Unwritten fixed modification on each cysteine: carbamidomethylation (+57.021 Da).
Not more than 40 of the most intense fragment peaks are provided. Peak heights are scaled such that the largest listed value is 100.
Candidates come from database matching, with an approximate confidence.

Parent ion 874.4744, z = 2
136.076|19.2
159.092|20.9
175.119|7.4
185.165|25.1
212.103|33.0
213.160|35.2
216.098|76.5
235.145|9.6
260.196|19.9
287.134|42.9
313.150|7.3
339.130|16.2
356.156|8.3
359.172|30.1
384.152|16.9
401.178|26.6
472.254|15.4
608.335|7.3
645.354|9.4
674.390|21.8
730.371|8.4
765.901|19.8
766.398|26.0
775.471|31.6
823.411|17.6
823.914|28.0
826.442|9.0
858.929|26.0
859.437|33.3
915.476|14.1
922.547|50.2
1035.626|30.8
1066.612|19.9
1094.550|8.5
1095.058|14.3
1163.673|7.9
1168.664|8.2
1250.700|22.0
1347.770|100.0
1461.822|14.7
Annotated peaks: [(212.103, "internal-NP"), (216.098, "b2"), (260.196, "y2"), (287.134, "b3"), (313.150, "internal-PSQ"), (384.152, "b4-NH3"), (401.178, "b4"), (674.390, "y12++"), (775.471, "y7"), (922.547, "y8"), (1035.626, "y9"), (1163.673, "y10"), (1250.700, "y11"), (1347.770, "y12"), (1461.822, "y13")]
Leading candidate: TNANPSQLFGTLMILK (very high)
Mods: none | Formula: C78H130N20O23S | Precursor mass error: +0.2 ppm | Intensity explained: 53% | Protein: Transformation/transcription domain-associated protein (TRRAP, Q9Y4A5) | Location: 2261-2276 | Neutral mass: 1746.934 Da

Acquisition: Species of origin: Homo sapiens. The sample: run type: fraction series; strain: Hep3B; material: cells; health: hepatocellular carcinoma; method: Q Exactive, data-dependent LC-MS/MS; fraction: fraction 20. Note that fragmentation was by HCD.